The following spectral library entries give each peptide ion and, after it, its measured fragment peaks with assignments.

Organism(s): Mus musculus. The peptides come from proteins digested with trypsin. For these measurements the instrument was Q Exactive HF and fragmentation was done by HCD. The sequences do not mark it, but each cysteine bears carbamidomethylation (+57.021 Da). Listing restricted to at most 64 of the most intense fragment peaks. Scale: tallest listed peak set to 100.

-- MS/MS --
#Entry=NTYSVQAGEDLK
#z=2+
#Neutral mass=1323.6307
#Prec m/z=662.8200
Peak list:
120.080 7
129.065 14 (int AG)
129.102 21 (y1-H2O+)
130.086 13 (y1-NH3+)
133.060 10
136.075 100 (imm Y)
143.081 28
143.117 5
147.112 21 (y1+)
161.128 19
171.076 33
175.118 22
185.164 8
187.107 7 (int SV)
188.102 70 (a2+)
198.086 30 (b2-H2O+)
211.143 27
212.102 7
216.097 67 (b2+)
221.128 6
223.106 5 (int YS-CO)
237.122 15
239.137 49
251.101 9 (int YS)
253.189 14
254.147 8
258.107 5 (int AGE)
260.195 28 (y2+)
261.971 22
267.132 23
302.097 7 (int GED)
315.165 8 (int SVQ)
333.155 7
334.138 14
361.149 21 (b3-H2O+)
373.134 7 (int AGED)
375.222 16 (y3+)
379.159 15 (b3+)
448.180 21 (b4-H2O+)
474.013 6
483.182 6
501.192 10
561.286 26 (y5+)
590.310 6
628.865 25
632.323 52 (y6+)
649.277 9
687.293 6
705.332 12
734.327 12
742.372 15 (y7-H2O+)
743.356 35 (y7-NH3+)
760.381 39 (y7+)
804.399 15
847.423 6
859.448 29 (y8+)
888.424 6
933.439 9
940.397 11
946.479 85 (y9+)
1004.481 9
1041.443 67
1082.425 6
1109.542 53 (y10+)
Assignment confidence: confident

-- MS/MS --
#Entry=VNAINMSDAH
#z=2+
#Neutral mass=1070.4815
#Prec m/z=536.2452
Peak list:
120.080 10
129.102 31
130.086 9
136.075 28
141.102 37
143.081 9
147.112 18
149.044 30
156.076 64 (y1+)
157.133 24
158.092 14
159.112 9
167.055 18
169.096 19
169.133 37
175.118 23
185.128 9
186.087 15
186.123 12 (a2+)
187.106 12
197.091 15 (b2-NH3+)
197.127 28
207.112 21
209.139 70
211.143 12
214.117 71 (b2+)
223.062 9
223.154 13
225.122 35
227.112 32 (y2+)
237.133 35
239.093 10
240.133 10
244.091 11
251.149 9
252.133 11
256.163 10
281.050 36
285.154 50 (b3+)
299.060 100
299.170 9 (int NAI)
342.139 11 (y3+)
344.975 13
353.217 20
359.027 15
415.035 43
429.171 24 (y4+)
493.223 11
517.775 9
560.211 14 (y5+)
590.323 14
661.360 12
674.253 46 (y6+)
702.340 20
758.411 17
787.335 21 (y7+)
815.431 12
818.423 11
821.423 22
832.451 11
833.456 41
845.444 56
858.372 21 (y8+)
934.505 11
Assignment confidence: confident

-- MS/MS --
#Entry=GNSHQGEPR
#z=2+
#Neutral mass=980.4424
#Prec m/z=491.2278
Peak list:
127.050 3
150.066 2
155.045 2 (b2-NH3+)
172.071 7 (b2+)
175.118 6 (y1+)
225.097 6
248.951 3
255.143 5 (y2-NH3+)
272.170 42 (y2+)
324.927 3
342.937 11
344.662 3
351.138 4
362.178 12 (y6++)
368.166 6 (a4+)
378.151 2 (b4-H2O+)
396.160 5 (b4+)
396.690 2 (y7-H2O++)
400.856 3
402.980 4
405.694 5 (y7++)
409.859 5
413.187 3
418.865 33
420.992 3
427.870 59
431.872 7
432.864 2
436.875 84
436.921 3
437.855 6
440.878 17
441.868 5
445.878 70
446.858 28
447.887 2
449.883 23
450.873 6
452.186 3
454.877 70
455.865 46
456.890 3
458.233 17 (y4+)
458.889 17
459.879 4
463.881 100
464.870 56
465.196 2
467.894 5
472.886 93
473.708 2
473.877 35
481.891 47
482.220 2 (precursor-H2O++)
482.714 5 (precursor-NH3++)
482.885 11
524.220 3 (b5+)
568.281 2 (y5-H2O+)
569.266 4 (y5-NH3+)
586.292 25 (y5+)
693.258 2 (b7-NH3+)
710.281 6 (b7+)
723.350 7 (y6+)
810.383 5 (y7+)
Assignment confidence: confident

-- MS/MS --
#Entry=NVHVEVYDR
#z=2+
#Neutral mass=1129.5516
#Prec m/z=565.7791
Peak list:
120.081 5
127.086 7
129.102 27
130.065 10
130.086 9
136.075 19 (imm Y)
138.066 6
141.101 8
147.112 17
156.077 6
158.092 9 (y1-NH3+)
166.060 11
169.097 9
170.092 5
175.118 56 (y1+)
186.123 54 (a2+)
187.107 8
204.133 5
209.139 34 (int VH-CO)
214.118 6 (b2+)
221.102 5
229.117 6 (int VE)
237.133 37 (int VH)
249.096 19
251.149 11
256.091 6
265.128 5
267.107 31
310.175 8
316.139 5
333.165 20 (b3-H2O+)
334.149 7 (b3-NH3+)
348.164 9 (int HVE-H2O)
351.176 34 (b3+)
366.175 19 (int HVE)
416.260 6
436.181 5 (y3-NH3+)
437.213 6
439.191 12
453.208 8 (y3+)
459.225 81 (y7++)
467.186 36
477.207 5
495.217 8
501.691 11
505.195 15
508.759 5 (y8++)
513.313 21
513.750 14
527.647 6
529.202 5
534.527 5
538.259 15
552.274 20 (y4+)
557.209 10
579.287 6 (b5+)
644.369 5
663.308 6 (y5-H2O+)
678.356 5 (b6+)
681.318 69 (y5+)
743.336 6
780.385 100 (y6+)
790.372 6
917.443 58 (y7+)
Assignment confidence: confident